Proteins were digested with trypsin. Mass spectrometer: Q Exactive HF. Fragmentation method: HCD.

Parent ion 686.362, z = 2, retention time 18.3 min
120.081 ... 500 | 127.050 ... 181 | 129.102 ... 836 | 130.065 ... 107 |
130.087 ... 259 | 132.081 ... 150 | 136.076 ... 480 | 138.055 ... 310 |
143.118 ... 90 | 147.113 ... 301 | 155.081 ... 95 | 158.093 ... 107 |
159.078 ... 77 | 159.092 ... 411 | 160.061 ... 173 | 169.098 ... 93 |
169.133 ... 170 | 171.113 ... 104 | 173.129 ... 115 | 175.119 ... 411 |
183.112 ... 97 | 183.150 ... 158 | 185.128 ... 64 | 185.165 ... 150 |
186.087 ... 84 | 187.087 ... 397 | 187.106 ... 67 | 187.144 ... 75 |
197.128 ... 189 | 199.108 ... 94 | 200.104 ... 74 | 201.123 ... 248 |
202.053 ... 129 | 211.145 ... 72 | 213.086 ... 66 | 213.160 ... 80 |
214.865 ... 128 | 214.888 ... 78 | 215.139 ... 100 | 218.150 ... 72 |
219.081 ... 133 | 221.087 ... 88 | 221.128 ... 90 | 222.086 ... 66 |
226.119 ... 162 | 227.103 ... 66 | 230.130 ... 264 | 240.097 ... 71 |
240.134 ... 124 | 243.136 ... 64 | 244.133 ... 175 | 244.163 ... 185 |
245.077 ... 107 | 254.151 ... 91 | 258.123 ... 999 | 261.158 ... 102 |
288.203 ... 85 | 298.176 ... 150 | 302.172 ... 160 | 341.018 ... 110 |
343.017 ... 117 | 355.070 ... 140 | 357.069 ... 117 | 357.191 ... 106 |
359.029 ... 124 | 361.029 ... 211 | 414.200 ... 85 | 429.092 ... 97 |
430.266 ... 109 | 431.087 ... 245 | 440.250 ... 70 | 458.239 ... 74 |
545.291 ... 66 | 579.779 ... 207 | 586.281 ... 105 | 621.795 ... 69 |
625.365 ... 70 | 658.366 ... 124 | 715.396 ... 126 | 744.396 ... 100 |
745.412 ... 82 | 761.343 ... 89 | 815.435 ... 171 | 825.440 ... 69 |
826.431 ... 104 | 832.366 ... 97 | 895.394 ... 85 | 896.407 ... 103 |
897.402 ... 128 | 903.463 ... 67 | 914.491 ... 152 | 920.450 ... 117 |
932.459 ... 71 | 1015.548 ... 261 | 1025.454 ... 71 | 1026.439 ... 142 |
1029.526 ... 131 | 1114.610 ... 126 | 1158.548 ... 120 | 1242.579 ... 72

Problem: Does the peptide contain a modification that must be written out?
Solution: No, none.

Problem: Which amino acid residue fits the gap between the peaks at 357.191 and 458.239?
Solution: Gap: 101.048 | Match: threonine (T) | Residue mass: 101.048

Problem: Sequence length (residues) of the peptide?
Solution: Peptide length = 13 residues.

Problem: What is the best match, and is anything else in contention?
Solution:
  AWVTAQGLDKPVS - 90%

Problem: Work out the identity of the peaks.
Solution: [(159.092, "imm W"), (187.106, "y2-H2O"), (230.130, "a2"), (258.123, "b2"), (302.172, "y3"), (357.191, "b3"), (414.200, "int(QGLD)"), (430.266, "y4"), (440.250, "int(DKPV)"), (458.239, "b4"), (545.291, "y5"), (658.366, "y6"), (715.396, "y7"), (825.440, "y8-H2O"), (826.431, "y8-NH3"), (914.491, "y9"), (1015.548, "y10"), (1114.610, "y11")]

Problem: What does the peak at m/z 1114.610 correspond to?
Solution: m/z 1114.610 corresponds to y11, i.e. the last 11 residues (VTAQGLDKPVS), charge 1+.

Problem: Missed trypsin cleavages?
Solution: None were missed.